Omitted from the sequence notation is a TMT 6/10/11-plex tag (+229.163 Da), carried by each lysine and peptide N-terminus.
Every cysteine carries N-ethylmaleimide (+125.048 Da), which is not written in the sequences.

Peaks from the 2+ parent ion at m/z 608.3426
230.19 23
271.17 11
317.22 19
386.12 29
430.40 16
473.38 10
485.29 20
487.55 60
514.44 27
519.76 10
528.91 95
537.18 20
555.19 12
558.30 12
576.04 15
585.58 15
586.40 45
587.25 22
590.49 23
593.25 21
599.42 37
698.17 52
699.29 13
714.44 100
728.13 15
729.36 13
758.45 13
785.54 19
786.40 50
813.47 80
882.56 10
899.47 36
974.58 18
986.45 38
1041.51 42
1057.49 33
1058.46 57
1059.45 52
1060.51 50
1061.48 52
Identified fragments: {"y5": 729.36, "y6 +G": 786.40, "y7 +L": 899.47, "b1 +S": 317.22, "b2 +L": 430.40, "b4 +GV": 586.40, "b5 +Q": 714.44, "b6 +V": 813.47, "b7 +C": 1041.51, "y2-NH3": 386.12, "y3-NH3": 485.29, "a6": 785.54, "parent-H2O++": 599.42, "b4 M+1": 587.25}
Leading candidate: SLGVQVCR (0.99)
PTMs: only the fixed ones
Molecular formula: C49[13C]4H91N14[15N]O15S
Error: +5.1 ppm
Cleavages seen: 7 of 7
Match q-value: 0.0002
Protein's organism: Mus musculus
Measured neutral mass: 1214.671 Da
Order not shown by the fragments: none

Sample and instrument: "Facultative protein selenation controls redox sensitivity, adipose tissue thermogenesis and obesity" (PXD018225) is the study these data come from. The sample analysed here came from Mus musculus. Enzyme: trypsin. The mass spectrometer used was LTQ Orbitrap Velos, with CID as the fragmentation method. Expect fragment mass errors of up to 0.5 m/z.